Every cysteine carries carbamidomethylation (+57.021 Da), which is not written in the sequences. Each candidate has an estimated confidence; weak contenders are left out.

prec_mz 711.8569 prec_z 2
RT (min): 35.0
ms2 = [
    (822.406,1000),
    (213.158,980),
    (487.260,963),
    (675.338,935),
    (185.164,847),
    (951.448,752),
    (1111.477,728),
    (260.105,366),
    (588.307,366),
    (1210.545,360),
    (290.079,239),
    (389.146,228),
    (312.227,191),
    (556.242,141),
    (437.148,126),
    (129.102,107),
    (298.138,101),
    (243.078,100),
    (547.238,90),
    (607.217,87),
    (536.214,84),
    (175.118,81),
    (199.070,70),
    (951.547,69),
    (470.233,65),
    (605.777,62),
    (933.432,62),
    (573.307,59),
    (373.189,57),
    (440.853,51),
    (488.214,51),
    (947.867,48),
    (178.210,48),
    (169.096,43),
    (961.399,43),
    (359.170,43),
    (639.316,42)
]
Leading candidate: LVVCEFSTPTNR 99%
Mods: only the fixed ones
Monoisotopic mass: 1421.6973 Da
Mass error: +1.4 ppm
Intensity explained: 90%
Backbone bonds with an ion: 8 of 11
Protein: Demethylmenaquinone methyltransferase (menG, A0QRH1)
Protein positions: 143-154
Taxon: Mycolicibacterium smegmatis
Residues the ladder does not order: L1-V2, P9-N11
Fragment annotation:
m/z 175.118: y_1
m/z 185.164: a_2
m/z 213.158: b_2
m/z 260.105: int. VC
m/z 290.079: int. CE
m/z 312.227: b_3
m/z 359.170: int. VVC
m/z 389.146: int. VCE
m/z 437.148: int. CEF
m/z 470.233: y_4-NH3
m/z 487.260: y_4
m/z 488.214: int. VVCE
m/z 536.214: int. VCEF
m/z 547.238: y_9-H2O^2
m/z 556.242: y_9^2
m/z 588.307: y_5
m/z 605.777: y_10^2
m/z 675.338: y_6
m/z 822.406: y_7
m/z 933.432: y_8-H2O
m/z 951.448: y_8
m/z 1111.477: y_9
m/z 1210.545: y_10

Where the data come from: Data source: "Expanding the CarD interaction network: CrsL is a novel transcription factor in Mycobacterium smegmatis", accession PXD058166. The analysed material came from Mycolicibacterium smegmatis. Sample conditions: material: cells; genotype: CarD-FLAG; treatment: anhydrotetracycline induction; dose: 1 ng/mL anhydrotetracycline; time: stationary phase (24 h); medium: Middlebrook 7H9 with 0.2% glycerol and 0.05% Tween 80; extract: anti-FLAG immunoprecipitation eluate. enzyme=trypsin. Fragmentation: HCD; instrument: Orbitrap Fusion Lumos.